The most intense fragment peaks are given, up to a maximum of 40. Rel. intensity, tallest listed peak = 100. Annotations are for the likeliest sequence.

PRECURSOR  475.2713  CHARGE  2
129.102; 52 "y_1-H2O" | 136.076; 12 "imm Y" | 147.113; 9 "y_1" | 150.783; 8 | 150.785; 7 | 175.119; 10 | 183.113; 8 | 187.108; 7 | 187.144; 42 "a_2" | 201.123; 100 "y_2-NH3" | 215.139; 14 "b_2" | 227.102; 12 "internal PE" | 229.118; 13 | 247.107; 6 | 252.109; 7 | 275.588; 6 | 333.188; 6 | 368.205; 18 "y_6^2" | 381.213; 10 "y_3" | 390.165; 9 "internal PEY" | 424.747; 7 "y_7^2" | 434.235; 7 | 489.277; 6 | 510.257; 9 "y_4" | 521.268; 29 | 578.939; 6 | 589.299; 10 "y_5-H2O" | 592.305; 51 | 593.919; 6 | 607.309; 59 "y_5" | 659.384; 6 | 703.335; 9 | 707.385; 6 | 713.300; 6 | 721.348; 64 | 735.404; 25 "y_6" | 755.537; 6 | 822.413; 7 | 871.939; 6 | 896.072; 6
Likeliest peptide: TLKPEYAK (prob. 99%)
Elemental formula: C44H72N10O13 | Calculated mass: 948.5280 Da | Precursor mass error: +0.0 ppm | Explained intensity: 56% | Backbone bonds with an ion: 6 of 7 | Protein: Protein disulfide-isomerase (PDI, O48949) | Residues: 83-90 | Measured neutral mass: 948.528 Da | Residues the ladder does not order: Y6-A7

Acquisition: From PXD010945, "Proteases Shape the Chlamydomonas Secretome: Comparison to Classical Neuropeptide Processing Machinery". Species of origin: Chlamydomonas reinhardtii. Soluble mating secretome separated by SDS-PAGE, gel slices in-gel digested with trypsin; nanoUPLC C18 reversed-phase, 3-35% acetonitrile gradient, Orbitrap Fusion DDA; Mascot search. Sample conditions: material: soluble secretome of mating gametes; extract: SDS-PAGE gel slice, tryptic digest. Peptides were produced with trypsin as the protease. The instrument in this experiment was Orbitrap Fusion.